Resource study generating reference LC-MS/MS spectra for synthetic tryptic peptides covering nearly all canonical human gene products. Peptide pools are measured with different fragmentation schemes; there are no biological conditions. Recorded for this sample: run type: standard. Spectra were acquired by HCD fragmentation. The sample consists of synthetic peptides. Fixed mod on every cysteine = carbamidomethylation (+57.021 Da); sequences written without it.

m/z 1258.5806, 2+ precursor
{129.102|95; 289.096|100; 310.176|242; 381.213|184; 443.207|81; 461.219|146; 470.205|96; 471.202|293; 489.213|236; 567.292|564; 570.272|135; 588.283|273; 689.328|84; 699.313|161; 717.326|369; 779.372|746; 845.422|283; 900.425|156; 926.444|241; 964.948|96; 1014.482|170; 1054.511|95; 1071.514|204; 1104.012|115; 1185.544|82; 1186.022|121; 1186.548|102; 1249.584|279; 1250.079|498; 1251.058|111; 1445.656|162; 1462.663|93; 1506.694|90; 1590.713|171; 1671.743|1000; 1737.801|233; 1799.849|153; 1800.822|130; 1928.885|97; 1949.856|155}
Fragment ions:
| m/z | ion |
|---|---|
| 129.102 | y(1)-H2O |
| 289.096 | b(3) |
| 310.176 | y(2) |
| 381.213 | y(3) |
| 461.219 | a(5) |
| 470.205 | internal PDWA |
| 471.202 | b(5)-H2O |
| 489.213 | b(5) |
| 567.292 | y(4) |
| 570.272 | b(6)-H2O |
| 588.283 | b(6) |
| 689.328 | a(7) |
| 699.313 | b(7)-H2O |
| 717.326 | b(7) |
| 779.372 | y(6) |
| 845.422 | b(8) |
| 900.425 | y(16)²⁺ |
| 926.444 | y(7) |
| 964.948 | y(17)²⁺ |
| 1014.482 | y(18)²⁺ |
| 1054.511 | y(8) |
| 1071.514 | b(10) |
| 1104.012 | b(21)²⁺ |
| 1185.544 | b(12) |
| 1186.548 | b(12) 13C |
| 1249.584 | p-H2O²⁺ |
| 1250.079 | p-NH3²⁺ |
| 1445.656 | y(13) |
| 1462.663 | b(15) |
| 1590.713 | b(16) |
| 1671.743 | y(15) |
| 1737.801 | b(17) |
| 1799.849 | y(16) |
| 1928.885 | y(17) |
| 1949.856 | b(19) |
Potential peptides: {"AGCSIVEKPEGGGGYQFPDWAYK": "99%"}
PTMs: only the fixed ones | Calculated monoisotopic mass: 2515.1478 Da | Precursor mass error: -0.5 ppm | Cleavages seen: 13 of 22 | Measured neutral mass: 2515.147 Da